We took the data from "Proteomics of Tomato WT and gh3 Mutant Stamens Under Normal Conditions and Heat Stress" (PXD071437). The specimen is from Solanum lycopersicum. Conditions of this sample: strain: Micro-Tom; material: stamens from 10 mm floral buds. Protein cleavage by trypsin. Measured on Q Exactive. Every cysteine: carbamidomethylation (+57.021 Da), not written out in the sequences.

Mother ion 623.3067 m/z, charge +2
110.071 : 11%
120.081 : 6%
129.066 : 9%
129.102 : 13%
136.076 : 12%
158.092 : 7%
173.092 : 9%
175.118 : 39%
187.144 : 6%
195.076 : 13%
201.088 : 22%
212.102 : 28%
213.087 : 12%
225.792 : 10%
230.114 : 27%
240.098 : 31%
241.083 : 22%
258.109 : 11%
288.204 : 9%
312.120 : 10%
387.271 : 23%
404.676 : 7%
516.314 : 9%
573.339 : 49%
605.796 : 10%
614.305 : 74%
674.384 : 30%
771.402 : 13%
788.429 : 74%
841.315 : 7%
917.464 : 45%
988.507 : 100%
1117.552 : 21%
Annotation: y1 +R (175.118), y2 +L (288.204), y3 +V (387.271), y4 +E (516.314), y5 +G (573.339), y6 +T (674.384), y7 +N (788.429), y8 +E (917.464), y9 +A (988.507), y10 +E (1117.552), b2 +QE (258.109), y1-NH3 (158.092), y7-NH3 (771.402), b2-H2O (240.098), b2-NH3 (241.083), b3-NH3 (312.120), a2 (230.114), precursor-H2O^2+ (614.305), internal-EA-CO (173.092), internal-EA (201.088)
Matches:
#1 QEAENTGEVLR (very strong, 99%)
Mass error: -0.7 ppm; Explained intensity: 81%; Bond coverage: 10 of 10; Protein: ACT domain-containing protein (LOC101264587, A0A3Q7JLU5); Protein positions: 830-840; Protein's organism: Solanum lycopersicum; Measured neutral mass: 1244.599 Da